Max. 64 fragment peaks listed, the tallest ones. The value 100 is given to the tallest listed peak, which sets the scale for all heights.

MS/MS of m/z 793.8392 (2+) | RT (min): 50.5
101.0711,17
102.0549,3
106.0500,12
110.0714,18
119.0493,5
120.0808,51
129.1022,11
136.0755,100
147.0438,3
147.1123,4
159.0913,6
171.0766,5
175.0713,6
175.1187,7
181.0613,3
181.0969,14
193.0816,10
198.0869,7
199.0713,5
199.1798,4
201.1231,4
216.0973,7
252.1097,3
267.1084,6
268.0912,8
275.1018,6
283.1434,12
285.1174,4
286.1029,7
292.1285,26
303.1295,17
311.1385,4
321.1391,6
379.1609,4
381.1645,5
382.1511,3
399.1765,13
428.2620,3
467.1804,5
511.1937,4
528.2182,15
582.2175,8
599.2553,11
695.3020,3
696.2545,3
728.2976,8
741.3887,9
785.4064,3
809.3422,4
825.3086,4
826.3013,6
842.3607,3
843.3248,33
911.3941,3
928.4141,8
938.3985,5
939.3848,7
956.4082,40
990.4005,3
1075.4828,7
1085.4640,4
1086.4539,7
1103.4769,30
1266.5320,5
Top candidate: FNHEAEDLFYQSS (99%)
PTMs: none; Chemical formula: C71H95N17O25; Monoisotopic mass: 1585.6685 Da; Backbone bonds with an ion: 10 of 12; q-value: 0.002; Species: Homo sapiens; Measured neutral mass: 1585.664 Da
Ion assignments: 101.0711 imm(Q); 102.0549 imm(E); 106.0500 y1; 110.0714 imm(H); 120.0808 imm(F); 136.0755 imm(Y); 175.0713 y2-H2O; 193.0816 y2; 198.0869 int(QS-H2O); 216.0973 int(QS); 252.1097 int(NH); 267.1084 int(HE); 283.1434 int(FY-CO); 292.1285 int(YQ); 303.1295 y3-H2O; 311.1385 int(FY); 321.1391 y3; 379.1609 int(YQS); 381.1645 b3-H2O; 382.1511 b3-NH3; 399.1765 b3; 467.1804 y4-NH3; 511.1937 b4-NH3; 528.2182 b4; 599.2553 b5; 728.2976 b6; 825.3086 b7-H2O; 826.3013 b7-NH3; 842.3607 y7-NH3; 843.3248 b7; 928.4141 a8; 938.3985 b8-H2O; 939.3848 b8-NH3; 956.4082 b8; 1075.4828 a9; 1085.4640 b9-H2O; 1086.4539 b9-NH3; 1103.4769 b9; 1266.5320 b10

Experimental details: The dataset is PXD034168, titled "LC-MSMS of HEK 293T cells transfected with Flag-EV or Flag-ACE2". Species: Homo sapiens. The sample: strain: HEK293T; material: cell lysate; genotype: Flag-ACE2 overexpression; treatment: bait: Flag-ACE2; extract: anti-FLAG M2 immunoprecipitation, whole gel lane. Proteins were proteolysed with trypsin. Fragmentation by HCD; spectra measured on Q Exactive HF.